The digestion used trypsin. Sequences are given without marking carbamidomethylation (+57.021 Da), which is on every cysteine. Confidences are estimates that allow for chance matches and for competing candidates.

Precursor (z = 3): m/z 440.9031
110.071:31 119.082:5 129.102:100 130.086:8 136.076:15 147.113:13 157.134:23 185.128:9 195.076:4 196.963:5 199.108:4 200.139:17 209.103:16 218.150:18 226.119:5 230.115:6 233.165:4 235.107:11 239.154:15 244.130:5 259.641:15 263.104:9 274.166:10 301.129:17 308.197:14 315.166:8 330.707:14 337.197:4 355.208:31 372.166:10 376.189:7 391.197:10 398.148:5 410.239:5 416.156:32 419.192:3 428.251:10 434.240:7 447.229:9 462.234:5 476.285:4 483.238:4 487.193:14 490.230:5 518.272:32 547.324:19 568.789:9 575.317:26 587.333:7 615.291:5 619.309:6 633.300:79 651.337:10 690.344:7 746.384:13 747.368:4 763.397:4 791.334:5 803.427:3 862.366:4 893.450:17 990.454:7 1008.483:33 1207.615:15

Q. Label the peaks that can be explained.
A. 147.113 [y1 +K]; 218.150 [y2 +A]; 355.208 [y3 +H]; 518.272 [y4 +Y]; 259.641 [y4²⁺]; 633.300 [y5 +D]; 746.384 [y6 +I]; 893.450 [y7 +F]; 447.229 [y7²⁺]; 1008.483 [y8 +D]; 568.789 [y9²⁺ +K]; 1207.615 [y10 +A]; 185.128 [b2 +LA]; 428.251 [b4 +KD]; 575.317 [b5 +F]; 803.427 [b7 +ID]; 129.102 [y1-H2O]; 130.086 [y1-NH3]; 200.139 [y2-H2O]; 337.197 [y3-H2O]; 615.291 [y5-H2O]; 990.454 [y8-H2O]; 410.239 [b4-H2O]; 157.134 [a2]; 547.324 [a5]; 209.103 [int(HA)]; 235.107 [int(DF-CO)]; 244.130 [int(KD)]; 263.104 [int(DF)]; 301.129 [int(YH)]; 315.166 [int(AKD)]; 372.166 [int(YHA)]; 376.189 [int(DFI)]; 391.197 [int(KDF)]; 416.156 [int(DYH)]; 462.234 [int(AKDF)]; 487.193 [int(DYHA)]; 110.071 [Imm-H]; 136.076 [Imm-Y]

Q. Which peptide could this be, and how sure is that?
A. LAKDFIDYHAK, probability 0.99

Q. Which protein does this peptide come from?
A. Phosphopantothenate-cysteine ligase (SMACR_05243, A0A8S8ZTD0), residues 38 to 48.

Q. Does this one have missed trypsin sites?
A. The peptide has 1, after K3.

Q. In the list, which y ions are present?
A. y1, y2, y3, y4, y5, y6, y7, y8, y9 and y10.

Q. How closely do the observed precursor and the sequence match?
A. The expected m/z is 440.9031, making the error +0.1 ppm.